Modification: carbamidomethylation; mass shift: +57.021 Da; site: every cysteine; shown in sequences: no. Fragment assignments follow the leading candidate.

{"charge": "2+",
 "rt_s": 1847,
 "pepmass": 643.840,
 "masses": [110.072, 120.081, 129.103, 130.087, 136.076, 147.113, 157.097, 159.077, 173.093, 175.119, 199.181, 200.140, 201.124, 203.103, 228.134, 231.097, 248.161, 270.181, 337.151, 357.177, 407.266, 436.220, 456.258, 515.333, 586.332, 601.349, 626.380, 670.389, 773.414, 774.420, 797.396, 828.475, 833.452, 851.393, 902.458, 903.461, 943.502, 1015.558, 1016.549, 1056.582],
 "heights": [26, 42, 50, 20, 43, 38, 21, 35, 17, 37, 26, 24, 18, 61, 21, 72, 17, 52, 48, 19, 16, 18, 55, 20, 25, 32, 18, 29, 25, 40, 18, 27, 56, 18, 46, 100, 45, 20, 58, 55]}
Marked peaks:
y1 +K	147.113
y3 +FL	407.266
y5 +GH	601.349
y7 +NL	828.475
y8 +D	943.502
y9 +L	1056.582
b2 +TE	231.097
y1-H2O	129.103
y1-NH3	130.087
a2	203.103
immonium H	110.072
immonium F	120.081
Suggested sequence: TELDNLGHFLK
How sure: 0.99
Modifications: none
Elemental formula: C58H91N15O18
Theoretical neutral mass: 1285.6667 Da
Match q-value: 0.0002
Source protein: Phosphorelay intermediate protein YPD1 (YPD1, Q07688)
Location: 57-67
Measured neutral mass: 1285.665 Da
Peptide ends: one end was not made by the enzyme
Order not shown by the fragments: T1-E2, N5-L6, G7-H8, F9-L10

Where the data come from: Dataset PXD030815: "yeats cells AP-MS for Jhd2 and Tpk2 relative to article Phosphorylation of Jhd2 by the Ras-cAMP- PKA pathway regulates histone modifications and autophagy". Sample origin: Saccharomyces cerevisiae. Yeast grown in YPD to OD600 1.0; bead-beater lysis; anti-FLAG or IgG bead pull-down of tagged bait; on-bead reduction, alkylation, trypsin digestion; C18 desalting; nanoLC (PepMap C18, 70 min gradient) on Q Exactive HF, DDA; Proteome Discoverer search with phosphosites. Conditions of this sample: material: affinity-purified protein complexes from cell lysate; medium: YPD rich medium; time: grown to OD600 1.0; extract: anti-FLAG or IgG bead affinity purification, on-bead trypsin digest. For digestion, trypsin was used. The fragmentation method was HCD, and the measurements were made on Q Exactive HF.